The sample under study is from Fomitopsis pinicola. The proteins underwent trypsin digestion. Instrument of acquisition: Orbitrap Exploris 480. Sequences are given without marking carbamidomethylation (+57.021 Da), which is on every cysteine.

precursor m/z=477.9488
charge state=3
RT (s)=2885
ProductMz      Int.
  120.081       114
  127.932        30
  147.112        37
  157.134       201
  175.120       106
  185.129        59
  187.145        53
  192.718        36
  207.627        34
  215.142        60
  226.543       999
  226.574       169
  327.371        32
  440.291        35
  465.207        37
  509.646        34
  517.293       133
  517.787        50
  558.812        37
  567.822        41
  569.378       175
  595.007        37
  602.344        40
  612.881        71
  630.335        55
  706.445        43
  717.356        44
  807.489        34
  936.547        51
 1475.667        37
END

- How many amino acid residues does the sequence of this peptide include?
  The peptide has 13 residues.

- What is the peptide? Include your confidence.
  ALITPETHPALLR
Confidence: 99%

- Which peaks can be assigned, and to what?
  157.13  a(2)
569.38  y(5)
517.29  y(9)++
175.12  y(1)
185.13  b(2)
706.45  y(6)
567.82  y(10)++
558.81  y(10)-H2O++
807.49  y(7)

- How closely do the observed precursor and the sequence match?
  m/z (calc) = 477.9488; error = 0.0 ppm.

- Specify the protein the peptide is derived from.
  AP complex subunit beta (DAEQUDRAFT_754362, A0A165TIF9, Daedalea quercina), residues 383 to 395 (other genes whose proteins hold it: 1).